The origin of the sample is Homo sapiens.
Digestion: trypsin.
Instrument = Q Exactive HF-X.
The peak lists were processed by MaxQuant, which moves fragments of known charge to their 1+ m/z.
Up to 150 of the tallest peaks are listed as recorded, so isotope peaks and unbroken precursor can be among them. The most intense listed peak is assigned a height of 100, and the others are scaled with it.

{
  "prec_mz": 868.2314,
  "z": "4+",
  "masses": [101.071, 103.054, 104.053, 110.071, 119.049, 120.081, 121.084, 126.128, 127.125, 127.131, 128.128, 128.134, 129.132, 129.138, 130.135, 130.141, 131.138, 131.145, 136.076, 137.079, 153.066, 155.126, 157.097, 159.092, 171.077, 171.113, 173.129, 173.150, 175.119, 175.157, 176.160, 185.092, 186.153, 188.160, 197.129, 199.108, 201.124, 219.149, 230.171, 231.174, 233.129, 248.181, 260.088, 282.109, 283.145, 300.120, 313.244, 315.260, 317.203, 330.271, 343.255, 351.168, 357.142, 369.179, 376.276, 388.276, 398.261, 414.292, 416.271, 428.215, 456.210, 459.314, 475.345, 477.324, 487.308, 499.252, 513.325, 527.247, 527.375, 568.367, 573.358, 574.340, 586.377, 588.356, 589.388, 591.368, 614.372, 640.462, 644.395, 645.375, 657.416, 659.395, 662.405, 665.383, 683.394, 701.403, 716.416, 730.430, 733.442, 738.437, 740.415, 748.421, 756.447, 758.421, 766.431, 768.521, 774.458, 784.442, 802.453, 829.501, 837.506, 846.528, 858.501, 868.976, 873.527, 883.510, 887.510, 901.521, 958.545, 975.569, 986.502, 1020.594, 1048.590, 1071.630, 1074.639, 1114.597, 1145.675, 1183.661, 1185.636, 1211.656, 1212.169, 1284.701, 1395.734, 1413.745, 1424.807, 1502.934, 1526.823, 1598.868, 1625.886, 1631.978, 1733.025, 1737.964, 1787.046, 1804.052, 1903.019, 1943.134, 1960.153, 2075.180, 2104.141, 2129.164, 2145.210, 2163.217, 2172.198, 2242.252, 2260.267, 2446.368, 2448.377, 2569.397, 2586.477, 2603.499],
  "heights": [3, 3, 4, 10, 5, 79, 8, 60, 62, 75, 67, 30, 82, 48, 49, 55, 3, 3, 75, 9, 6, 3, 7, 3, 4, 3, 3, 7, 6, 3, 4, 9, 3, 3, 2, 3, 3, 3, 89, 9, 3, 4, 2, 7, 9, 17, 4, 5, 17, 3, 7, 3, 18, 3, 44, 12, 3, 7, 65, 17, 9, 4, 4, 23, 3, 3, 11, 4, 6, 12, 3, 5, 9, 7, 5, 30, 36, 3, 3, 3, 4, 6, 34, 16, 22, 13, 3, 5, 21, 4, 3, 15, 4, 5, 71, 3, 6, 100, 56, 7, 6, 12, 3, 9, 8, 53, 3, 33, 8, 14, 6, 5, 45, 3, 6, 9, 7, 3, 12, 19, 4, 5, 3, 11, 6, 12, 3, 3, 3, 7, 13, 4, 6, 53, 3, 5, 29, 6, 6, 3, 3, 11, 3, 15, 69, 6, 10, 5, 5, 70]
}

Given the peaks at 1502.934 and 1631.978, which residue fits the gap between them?
A residue mass of 129.043, that of glutamate (E), matches the observed gap of 129.044.

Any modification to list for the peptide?
Yes; a TMT 6/10/11-plex tag on the N-terminus, a TMT 6/10/11-plex tag on K18 and a TMT 6/10/11-plex tag on K27.

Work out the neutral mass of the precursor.
3468.896 Da, found by subtracting 1.00728 from the m/z and multiplying the difference by 4.

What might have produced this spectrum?
- [TMT6plex]-SVPTSTVFYPSDGVATEK[TMT6plex]AVELAANTK[TMT6plex]: 99%

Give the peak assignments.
{"120.081": "Imm-F", "121.084": "Imm-F iso1", "126.128": "reporter", "127.125": "reporter", "127.131": "reporter", "128.128": "reporter", "128.134": "reporter", "129.132": "reporter", "129.138": "reporter", "130.135": "reporter", "130.141": "reporter", "131.138": "reporter", "131.145": "reporter", "136.076": "Imm-Y", "137.079": "Imm-Y iso1", "157.097": "int GV", "171.113": "int VA", "173.129": "int TV-CO", "185.092": "int PS", "197.129": "int VP", "199.108": "int PT", "201.124": "int TV", "230.171": "cleaved tag", "231.174": "cleaved tag iso1", "260.088": "int SDG", "282.109": "int PSD-H2O", "300.120": "int PSD", "317.203": "b1", "357.142": "int PSDG", "376.276": "y1", "388.276": "a2", "398.261": "b2-H2O", "416.271": "b2", "456.210": "int PSDGV", "459.314": "y2-H2O", "477.324": "y2", "487.308": "int EK[TMT6plex]", "513.325": "b3", "527.247": "int PSDGVA", "573.358": "y3-H2O", "574.340": "y3-NH3", "586.377": "a4", "588.356": "int TEK[TMT6plex]", "591.368": "y3", "614.372": "b4", "644.395": "y4-H2O", "645.375": "y4-NH3", "657.416": "int EK[TMT6plex]AV", "659.395": "int ATEK[TMT6plex]", "662.405": "y4", "683.394": "b5-H2O", "701.403": "b5", "716.416": "y5-NH3", "733.442": "y5", "774.458": "a6", "784.442": "b6-H2O", "802.453": "b6", "829.501": "y6-NH3", "846.528": "y6", "858.501": "y12-NH3^2", "873.527": "a7", "883.510": "b7-H2O", "901.521": "b7", "958.545": "y7-NH3", "975.569": "y7", "1020.594": "a8", "1048.590": "b8", "1074.639": "y8", "1145.675": "y9", "1183.661": "a9", "1211.656": "b9", "1395.734": "b11", "1502.934": "y10", "1631.978": "y11", "1733.025": "y12", "1787.046": "y13-NH3", "1804.052": "y13", "1943.134": "y15-NH3", "1960.153": "y15", "2075.180": "y16", "2242.252": "y18-NH3", "2569.397": "y20"}

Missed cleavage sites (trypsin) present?
1 (after K18).

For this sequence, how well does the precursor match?
We calculate m/z 868.2313, so the error is +0.1 ppm.

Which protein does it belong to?
Transketolase (TKT, P29401), residues 439 to 465.